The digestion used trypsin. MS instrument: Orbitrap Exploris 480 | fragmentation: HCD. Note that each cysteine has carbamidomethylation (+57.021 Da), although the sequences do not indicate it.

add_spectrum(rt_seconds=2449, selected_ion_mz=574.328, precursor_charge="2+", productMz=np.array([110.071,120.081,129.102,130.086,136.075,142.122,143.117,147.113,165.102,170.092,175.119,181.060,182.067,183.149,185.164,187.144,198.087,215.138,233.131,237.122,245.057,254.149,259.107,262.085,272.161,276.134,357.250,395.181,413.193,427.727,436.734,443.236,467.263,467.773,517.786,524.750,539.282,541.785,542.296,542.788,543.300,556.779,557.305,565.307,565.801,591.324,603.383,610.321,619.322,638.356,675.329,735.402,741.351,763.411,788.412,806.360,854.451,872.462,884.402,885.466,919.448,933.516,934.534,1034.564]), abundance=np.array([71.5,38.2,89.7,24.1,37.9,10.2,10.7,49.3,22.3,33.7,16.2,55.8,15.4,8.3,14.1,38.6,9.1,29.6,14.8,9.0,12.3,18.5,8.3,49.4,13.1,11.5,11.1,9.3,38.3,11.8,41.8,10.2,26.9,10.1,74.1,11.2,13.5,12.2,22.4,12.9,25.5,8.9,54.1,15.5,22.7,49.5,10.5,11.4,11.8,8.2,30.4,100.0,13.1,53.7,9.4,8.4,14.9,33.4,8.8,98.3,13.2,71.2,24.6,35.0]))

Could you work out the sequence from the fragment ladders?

Neutral precursor mass: 1146.641 Da, from m/z 574.328 at charge 2+.

y ions: C-terminus first, starting mass water plus a proton (19.018):
y1 147.113: +128.095 = K
y? 603.383: +456.270 = a gap, not read here
y? 763.411: +160.028 = C(+57.02)
y? 933.516: +170.105 = a gap that fits A + V, or G + L/I (order open)
y? 1034.564: +101.048 = T
Delta (MH+ - last y): 113.08 = L/I

b series, N-terminal end first, starting from the mass of a proton (1.007):
b2 215.138: +214.131 = a gap that fits L/I + T (order open)
b3 272.161: +57.023 = G

b 272.161 plus y 763.411 differs from the neutral mass plus two protons by 113.08 = L/I

Together the steps give LTGLC(456.270 Da)K, with each open stretch written as its mass. Leu and Ile weigh the same, so both are written L.

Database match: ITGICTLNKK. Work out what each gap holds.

- TLNK: calculated 456.270, observed 456.270
Its calculated mass is 1146.643 Da, and the precursor gives 1146.641.

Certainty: 99%
Peaks accounted for: 129.102 = y1-18; 130.086 = y1-17; 147.113 = y1; 187.144 = a2; 215.138 = b2; 254.149 = b3-18; 272.161 = b3; 467.263 = y8^2+; 517.786 = y9^2+; 603.383 = y5; 763.411 = y6; 933.516 = y8; 1034.564 = y9